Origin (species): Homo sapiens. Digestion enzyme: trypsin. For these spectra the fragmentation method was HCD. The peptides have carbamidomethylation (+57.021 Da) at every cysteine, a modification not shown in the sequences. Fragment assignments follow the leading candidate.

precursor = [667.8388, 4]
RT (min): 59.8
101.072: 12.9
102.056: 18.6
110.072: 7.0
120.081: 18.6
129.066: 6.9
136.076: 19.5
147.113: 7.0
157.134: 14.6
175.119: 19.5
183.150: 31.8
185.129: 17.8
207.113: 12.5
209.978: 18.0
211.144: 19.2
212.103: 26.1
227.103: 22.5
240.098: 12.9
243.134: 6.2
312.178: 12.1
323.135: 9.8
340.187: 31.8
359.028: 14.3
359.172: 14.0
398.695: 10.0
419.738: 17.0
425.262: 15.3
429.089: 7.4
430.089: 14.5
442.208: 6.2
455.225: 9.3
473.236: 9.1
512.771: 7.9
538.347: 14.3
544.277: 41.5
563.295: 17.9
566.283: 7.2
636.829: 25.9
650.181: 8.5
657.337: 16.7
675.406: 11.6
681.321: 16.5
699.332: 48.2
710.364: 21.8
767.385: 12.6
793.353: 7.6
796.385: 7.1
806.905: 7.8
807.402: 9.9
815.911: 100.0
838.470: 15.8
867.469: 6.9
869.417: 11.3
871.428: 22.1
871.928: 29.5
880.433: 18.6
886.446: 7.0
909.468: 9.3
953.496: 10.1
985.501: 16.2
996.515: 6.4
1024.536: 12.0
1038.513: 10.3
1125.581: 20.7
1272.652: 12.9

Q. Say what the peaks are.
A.
- imm(Q), 101.072
- imm(E), 102.056
- imm(H), 110.072
- imm(F), 120.081
- imm(Y), 136.076
- y1, 175.119
- int. PI-CO, 183.150
- int. PI, 211.144
- int. PN, 212.103
- int. PE, 227.103
- int. IE, 243.134
- y2, 312.178
- int. EPI, 340.187
- int. PNF, 359.172
- y6(2+), 419.738
- y3, 425.262
- b5-H2O, 455.225
- b5, 473.236
- y8(2+), 512.771
- y4, 538.347
- y13(3+), 544.277
- y9(2+), 563.295
- int. PEPIE, 566.283
- y10(2+), 636.829
- y16(3+), 657.337
- y5, 675.406
- b7-H2O, 681.321
- b7, 699.332
- y11(2+), 710.364
- y12(2+), 767.385
- b8, 796.385
- y13-H2O(2+), 806.905
- y13-NH3(2+), 807.402
- y13(2+), 815.911
- y6, 838.470
- y14-H2O(2+), 871.428
- y14-H2O(2+)+i, 871.928
- y14(2+), 880.433
- b9, 909.468
- y7, 953.496
- y16(2+), 985.501
- y8, 1024.536
- b10, 1038.513
- y9, 1125.581
- y10, 1272.652

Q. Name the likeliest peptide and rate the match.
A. LSQGSPEPIEPNFFTADYHLLHR [99%]

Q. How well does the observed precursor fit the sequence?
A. Error in ppm: +6.7 (calculated m/z 667.8343).

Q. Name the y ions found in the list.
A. y1, y2, y3, y4, y5, y6, y7, y8, y9, y10, y11, y12, y13, y14 and y16.

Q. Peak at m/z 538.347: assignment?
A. The ion y4 gives the peak at m/z 538.347; it corresponds to the last 4 residues (LLHR), charge 1+.

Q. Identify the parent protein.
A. Serine/threonine-protein kinase Nek10 (NEK10, Q6ZWH5), residues 1085 to 1107.